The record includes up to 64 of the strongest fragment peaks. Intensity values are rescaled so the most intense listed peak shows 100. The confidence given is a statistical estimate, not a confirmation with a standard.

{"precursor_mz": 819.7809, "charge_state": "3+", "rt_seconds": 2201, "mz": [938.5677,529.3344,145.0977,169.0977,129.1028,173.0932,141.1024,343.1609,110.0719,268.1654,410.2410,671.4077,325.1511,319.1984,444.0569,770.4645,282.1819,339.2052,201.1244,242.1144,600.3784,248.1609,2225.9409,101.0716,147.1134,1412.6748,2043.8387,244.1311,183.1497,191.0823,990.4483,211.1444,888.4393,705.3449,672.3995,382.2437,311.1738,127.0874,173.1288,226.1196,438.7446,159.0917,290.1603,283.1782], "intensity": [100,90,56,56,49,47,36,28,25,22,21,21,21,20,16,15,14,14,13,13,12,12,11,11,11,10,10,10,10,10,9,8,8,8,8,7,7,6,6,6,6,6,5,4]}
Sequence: TASTVTTADKQATATAPAVAAPIATK
How sure: 0.90
Chemical formula: C105H181N29O38
Explained intensity: 78%
Bonds covered: 8 of 25
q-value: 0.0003
Protein: EF-hand domain-containing protein (HMPREF9195_01865, A0AA87NL08)
Protein positions: 546-571
Neutral mass: 2456.321 Da
Interpreted peaks: 938.5677 y_10, 529.3344 y_5, 145.0977 a_2, 169.0977 internal AP, 129.1028 y_1-H2O, 173.0932 b_2, 141.1024 internal AP-CO, 343.1609 b_4-H2O, 268.1654 internal PAV, 410.2410 internal PAVAA, 671.4077 y_7, 319.1984 y_3, 282.1819 internal API, 339.2052 internal APAV, 201.1244 internal TV, 242.1144 b_3-H2O, 600.3784 y_6, 248.1609 y_2, 101.0716 Q immonium, 147.1134 y_1, 244.1311 internal DK, 183.1497 internal PI-CO, 211.1444 internal PI, 173.1288 internal TV-CO

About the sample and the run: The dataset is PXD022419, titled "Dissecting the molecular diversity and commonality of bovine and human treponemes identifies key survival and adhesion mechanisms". The proteins underwent trypsin digestion. Source instrument: Q Exactive.